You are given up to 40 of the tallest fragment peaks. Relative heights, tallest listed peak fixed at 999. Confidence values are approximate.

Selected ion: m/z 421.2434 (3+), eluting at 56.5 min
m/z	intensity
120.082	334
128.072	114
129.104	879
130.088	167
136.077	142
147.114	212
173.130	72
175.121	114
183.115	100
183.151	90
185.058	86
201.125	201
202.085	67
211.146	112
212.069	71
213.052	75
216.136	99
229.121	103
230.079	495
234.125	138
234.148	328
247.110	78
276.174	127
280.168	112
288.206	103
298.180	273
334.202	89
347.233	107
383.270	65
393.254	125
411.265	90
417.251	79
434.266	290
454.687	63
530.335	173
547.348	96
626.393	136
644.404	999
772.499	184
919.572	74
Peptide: IDNFKPLSLSK
Probability: 0.99
Calculated mass: 1260.7078 Da | Share of listed intensity explained: 77% | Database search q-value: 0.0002 | Neutral mass: 1260.708 Da | Residues the ladder does not order: I1-D2
Fragment matches:
- 147.11: y1
- 234.15: y2
- 347.23: y3
- 434.27: y4
- 547.35: y5
- 644.40: y6
- 772.50: y7
- 919.57: y8
- 229.12: b2
- 129.10: y1-H2O
- 130.09: y1-NH3
- 216.14: y2-H2O
- 626.39: y6-H2O
- 201.13: a2
- 183.15: internal-PL-CO
- 202.09: internal-DN-CO
- 211.15: internal-PL
- 230.08: internal-DN
- 276.17: internal-FK
- 280.17: internal-PLS-H2O
- 298.18: internal-PLS
- 411.27: internal-PLSL
- 120.08: F immonium

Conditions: The biological source of the sample is Sus scrofa. Conditions of this sample: material: small intestinal submucosa; treatment: decellularized (commercial). Digestion of the proteins employed trypsin. Spectra were acquired on Orbitrap Fusion.